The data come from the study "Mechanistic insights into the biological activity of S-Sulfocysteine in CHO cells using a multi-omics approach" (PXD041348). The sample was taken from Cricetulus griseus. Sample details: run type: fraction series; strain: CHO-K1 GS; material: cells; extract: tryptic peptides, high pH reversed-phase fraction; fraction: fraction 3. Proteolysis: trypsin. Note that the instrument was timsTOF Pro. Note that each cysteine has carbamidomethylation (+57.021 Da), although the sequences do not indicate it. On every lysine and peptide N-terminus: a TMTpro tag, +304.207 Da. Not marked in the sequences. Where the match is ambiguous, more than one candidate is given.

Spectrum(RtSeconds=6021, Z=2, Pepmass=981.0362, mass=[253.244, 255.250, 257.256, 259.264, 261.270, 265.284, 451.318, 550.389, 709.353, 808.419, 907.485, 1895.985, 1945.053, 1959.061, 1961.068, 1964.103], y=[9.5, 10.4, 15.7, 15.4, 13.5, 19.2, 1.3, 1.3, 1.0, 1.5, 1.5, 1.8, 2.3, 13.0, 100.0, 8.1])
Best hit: SDMAVVTCGSVVK, highly likely
Modifications: only the fixed ones; Precursor error: -2.0 ppm; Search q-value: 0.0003; Cleavage: one end was not made by the enzyme; Residues the ladder does not order: S1-A4, T7-V11
Ion assignments:
parent 1961.068
b6 907.485
b5 808.419
y1 451.318
y2 550.389
b4 709.353